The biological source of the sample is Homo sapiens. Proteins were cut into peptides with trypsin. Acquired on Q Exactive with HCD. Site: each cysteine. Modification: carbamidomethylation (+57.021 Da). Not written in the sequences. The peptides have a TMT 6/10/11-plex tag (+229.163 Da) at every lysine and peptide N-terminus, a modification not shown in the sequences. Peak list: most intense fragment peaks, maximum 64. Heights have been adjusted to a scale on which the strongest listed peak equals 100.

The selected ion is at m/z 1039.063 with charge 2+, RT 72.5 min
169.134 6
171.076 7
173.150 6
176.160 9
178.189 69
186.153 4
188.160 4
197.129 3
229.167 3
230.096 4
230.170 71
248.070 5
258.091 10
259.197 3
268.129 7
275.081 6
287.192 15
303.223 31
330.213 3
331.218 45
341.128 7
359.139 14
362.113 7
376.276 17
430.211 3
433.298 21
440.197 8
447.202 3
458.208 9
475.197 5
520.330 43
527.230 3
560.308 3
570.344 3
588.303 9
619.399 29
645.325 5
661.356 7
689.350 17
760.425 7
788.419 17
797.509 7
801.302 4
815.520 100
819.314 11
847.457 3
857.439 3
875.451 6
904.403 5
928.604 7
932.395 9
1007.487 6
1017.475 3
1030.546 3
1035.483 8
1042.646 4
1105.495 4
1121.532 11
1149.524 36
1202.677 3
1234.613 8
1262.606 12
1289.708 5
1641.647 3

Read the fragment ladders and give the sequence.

A precursor at m/z 1039.063 with charge 2+ means a neutral mass of 2076.111 Da.

y series from the C-terminal end, starting value H2O + H+ (19.018):
y1 376.276: +357.258 = K(+229.16)
y2 433.298: +57.022 = G
y3 520.330: +87.032 = S
y4 619.399: +99.069 = V
y6 815.520: +196.121 = a gap consistent with P + V
y7 928.604: +113.084 = L/I
y8 1042.646: +114.042 = N
y9 1202.677: +160.031 = C(+57.02)
y10 1289.708: +87.031 = S
The gap from the last y ion to the whole peptide (MH+) is 787.41, which corresponds to an open gap

The b ions, taken from the N-terminus, build up from a proton (1.007):
b1 331.218: +330.211 = T with the terminal +229.16
b3 588.303: +257.085 = a gap consistent with C(+57.02) + P, or E + Q
b4 689.350: +101.047 = T
b5 788.419: +99.069 = V
b6 875.451: +87.032 = S
b7 1035.483: +160.032 = C(+57.02)
b8 1149.524: +114.041 = N
b9 1262.606: +113.082 = L/I

Together the steps give T<gap 257.085>TVSCNL<gap 196.121>VSGK, with each open stretch written as its mass. Leu and Ile weigh the same, so both are written L.

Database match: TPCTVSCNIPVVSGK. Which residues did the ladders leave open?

257.085 Da is PC(cam), whose residues add up to 257.083.
196.121 Da is PV, whose residues add up to 196.121.
Calculated mass 2076.111 Da; observed 2076.111 Da.

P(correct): 0.99
Identified fragments:
815.520,y6
230.170,intact tag
331.218,b1
520.330,y3
1149.524,b8
303.223,a1
619.399,y4
433.298,y2
788.419,b5
689.350,b4
376.276,y1
359.139,internal PCT
1262.606,b9
1121.532,a8
258.091,internal PC
588.303,b3
458.208,internal PCTV
1234.613,a9
1035.483,b7
797.509,y6-H2O
928.604,y7
362.113,internal SCN
341.128,internal PCT-H2O
760.425,a5
661.356,a4
275.081,internal CN
1007.487,a7
875.451,b6
169.134,internal PV-CO
1289.708,y10
248.070,internal SC
475.197,internal SCNI
1042.646,y8
230.096,internal PC-CO
560.308,a3
197.129,internal PV
847.457,a6
857.439,b6-H2O
1202.677,y9
1030.546,precursor-NH3²⁺
1017.475,b7-H2O